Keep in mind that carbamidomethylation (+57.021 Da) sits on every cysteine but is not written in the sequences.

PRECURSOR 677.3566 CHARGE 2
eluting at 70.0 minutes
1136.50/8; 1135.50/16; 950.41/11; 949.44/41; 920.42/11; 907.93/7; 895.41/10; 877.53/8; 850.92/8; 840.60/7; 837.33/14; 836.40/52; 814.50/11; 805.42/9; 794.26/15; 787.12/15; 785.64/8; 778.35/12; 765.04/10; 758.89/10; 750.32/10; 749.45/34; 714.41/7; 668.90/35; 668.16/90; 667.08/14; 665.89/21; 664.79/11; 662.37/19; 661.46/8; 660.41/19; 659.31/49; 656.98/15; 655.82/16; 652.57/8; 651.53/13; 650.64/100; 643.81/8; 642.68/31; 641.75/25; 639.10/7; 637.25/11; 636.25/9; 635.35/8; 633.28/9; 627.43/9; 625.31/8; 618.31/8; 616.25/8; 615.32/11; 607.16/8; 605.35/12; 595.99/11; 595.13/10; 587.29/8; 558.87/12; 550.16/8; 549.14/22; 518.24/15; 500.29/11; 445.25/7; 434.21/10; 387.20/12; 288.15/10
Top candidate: AFSVISSLDTWK (0.99)
Mods: none
Intensity explained: 40%
Bond coverage: 7 of 11
Residues the ladder does not order: A1-F2, S3-V4, T10-K12
Ion assignments: b3-18 at 288.15 | b4-18 at 387.20 | y3 at 434.21 | b5-18 at 500.29 | b5 at 518.24 | y4 at 549.14 | y4 13C at 550.16 | b6-18 at 587.29 | b6 at 605.35 | y5 at 662.37 | parent-18^2 at 668.16 | y6 at 749.45 | y6 13C at 750.32 | b8 at 805.42 | y7 at 836.40 | y7 13C at 837.33 | b9 at 920.42 | y8 at 949.44 | y8 13C at 950.41 | y10 at 1135.50 | y10 13C at 1136.50

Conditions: Protein cleavage by trypsin. The experiment used CID for fragmentation. Fragment m/z values are accurate only to about 0.5.